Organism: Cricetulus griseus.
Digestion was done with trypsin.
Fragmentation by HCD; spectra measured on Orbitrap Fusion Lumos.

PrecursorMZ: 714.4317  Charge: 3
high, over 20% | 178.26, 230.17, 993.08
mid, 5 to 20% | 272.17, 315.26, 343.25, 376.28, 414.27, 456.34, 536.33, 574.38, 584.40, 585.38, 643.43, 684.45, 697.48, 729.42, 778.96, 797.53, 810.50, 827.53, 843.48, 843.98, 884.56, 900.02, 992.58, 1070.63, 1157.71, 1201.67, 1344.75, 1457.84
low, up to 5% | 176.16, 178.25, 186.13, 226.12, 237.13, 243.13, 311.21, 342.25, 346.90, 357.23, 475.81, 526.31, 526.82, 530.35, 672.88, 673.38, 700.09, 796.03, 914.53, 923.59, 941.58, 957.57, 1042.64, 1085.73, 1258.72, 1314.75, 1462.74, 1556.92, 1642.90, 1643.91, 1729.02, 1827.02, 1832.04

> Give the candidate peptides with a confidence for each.
(tmt)-LLEVLSGEMLPRPTK(tmt) (prob. 0.99)

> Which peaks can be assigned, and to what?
{"y1": 376.28, "y3": 574.38, "y5": 827.53, "y5²⁺": 414.27, "y7²⁺": 536.33, "y10": 1344.75, "y10²⁺": 672.88, "y11": 1457.84, "y11²⁺": 729.42, "y12²⁺": 778.96, "y13²⁺": 843.48, "y14²⁺": 900.02, "b1": 343.25, "b2": 456.34, "b3": 585.38, "b4": 684.45, "b5": 797.53, "b6": 884.56, "b7": 941.58, "b8": 1070.63, "b9": 1201.67, "b10": 1314.75, "y4-NH3²⁺": 357.23, "y5-NH3": 810.50, "a1": 315.26, "a8": 1042.64, "LE internal": 243.13, "cleaved tag": 230.17, "y10²⁺+i": 673.38, "y13²⁺+i": 843.98}

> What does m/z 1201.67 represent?
The m/z 1201.67 peak is b9, meaning the first 9 residues (LLEVLSGEM), charge 1+.